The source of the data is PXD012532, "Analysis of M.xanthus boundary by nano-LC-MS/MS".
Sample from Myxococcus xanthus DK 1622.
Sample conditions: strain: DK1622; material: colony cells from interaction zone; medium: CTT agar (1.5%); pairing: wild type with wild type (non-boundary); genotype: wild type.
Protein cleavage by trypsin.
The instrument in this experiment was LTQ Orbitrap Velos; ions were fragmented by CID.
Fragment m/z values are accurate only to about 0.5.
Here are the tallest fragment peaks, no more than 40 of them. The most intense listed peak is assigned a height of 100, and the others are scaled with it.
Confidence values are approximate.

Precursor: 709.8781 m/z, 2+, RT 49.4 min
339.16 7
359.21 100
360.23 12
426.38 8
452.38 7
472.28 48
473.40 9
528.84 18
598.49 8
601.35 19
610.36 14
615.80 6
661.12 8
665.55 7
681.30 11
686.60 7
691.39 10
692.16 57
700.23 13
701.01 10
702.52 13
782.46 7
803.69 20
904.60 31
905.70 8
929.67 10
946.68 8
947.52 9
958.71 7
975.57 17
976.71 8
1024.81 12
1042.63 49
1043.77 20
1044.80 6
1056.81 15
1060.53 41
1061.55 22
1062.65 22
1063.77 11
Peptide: VASVSATTTEIPSR, confident
Mods: none | Chemical formula: C59H103N17O23 | Mass error: +0.3 ppm | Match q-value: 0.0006 | Protein match: DUF2911 domain-containing protein (MXAN_6196, Q1CZ46) | Order not fixed by the main ion series: V1-S5, P12-R14
Peak assignments: 339.16 -> b4-H2O, 359.21 -> y3, 360.23 -> y3 13C, 426.38 -> b5-H2O, 472.28 -> y4, 473.40 -> y4 13C, 598.49 -> b7-H2O, 601.35 -> y5, 702.52 -> y6, 803.69 -> y7, 904.60 -> y8, 905.70 -> y8 13C, 947.52 -> b10, 958.71 -> y9-NH3, 975.57 -> y9, 976.71 -> y9 13C, 1042.63 -> b11-H2O, 1043.77 -> b11-H2O 13C, 1060.53 -> b11, 1061.55 -> b11 13C